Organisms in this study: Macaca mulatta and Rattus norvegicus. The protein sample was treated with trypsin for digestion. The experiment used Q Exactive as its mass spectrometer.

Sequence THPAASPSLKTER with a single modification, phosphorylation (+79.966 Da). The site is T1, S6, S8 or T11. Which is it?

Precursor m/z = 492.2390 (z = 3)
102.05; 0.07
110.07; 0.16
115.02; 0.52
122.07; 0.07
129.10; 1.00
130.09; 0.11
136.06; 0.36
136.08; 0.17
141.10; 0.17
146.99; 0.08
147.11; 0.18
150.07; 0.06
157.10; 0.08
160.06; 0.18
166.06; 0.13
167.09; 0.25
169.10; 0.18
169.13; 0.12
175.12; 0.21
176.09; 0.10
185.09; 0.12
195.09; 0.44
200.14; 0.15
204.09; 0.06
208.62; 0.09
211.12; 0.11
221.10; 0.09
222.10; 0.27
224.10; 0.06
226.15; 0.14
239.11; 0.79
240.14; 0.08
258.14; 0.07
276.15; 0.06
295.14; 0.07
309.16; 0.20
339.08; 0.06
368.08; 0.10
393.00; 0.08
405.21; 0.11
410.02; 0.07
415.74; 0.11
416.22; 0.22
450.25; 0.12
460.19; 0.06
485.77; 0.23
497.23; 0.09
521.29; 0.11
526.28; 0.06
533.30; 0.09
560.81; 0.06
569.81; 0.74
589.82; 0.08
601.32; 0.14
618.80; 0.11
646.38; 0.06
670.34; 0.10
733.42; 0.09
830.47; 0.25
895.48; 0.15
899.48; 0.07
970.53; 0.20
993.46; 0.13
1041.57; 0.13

The peptide is THPAAS[Phospho]PSLKTER; the site is S6. What is seen for y_7 2+ at 415.74, y_6 at 733.42 and y_7 at 830.47 fits S6 and does not fit S8. Evidence: b_2 at 239.11 and y_11 2+ at 618.80. Fits S6. Does not fit T1. When tested against y_3 at 405.21, y_7 2+ at 415.74 and y_7 at 830.47, the placement at S6 holds and the placement at T11 does not.

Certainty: 99%
What each peak is:
175.12  y_1
405.21  y_3
533.30  y_4
646.38  y_5
733.42  y_6
830.47  y_7
415.74  y_7 2+
618.80  y_11 2+
239.11  b_2
899.48  y_8-H3PO4
450.25  y_8-H3PO4 2+
970.53  y_9-H3PO4
485.77  y_9-H3PO4 2+
1041.57  y_10-H3PO4
521.29  y_10-H3PO4 2+
569.81  y_11-H3PO4 2+
221.10  b_2-H2O
211.12  a_2
102.05  immonium E
110.07  immonium H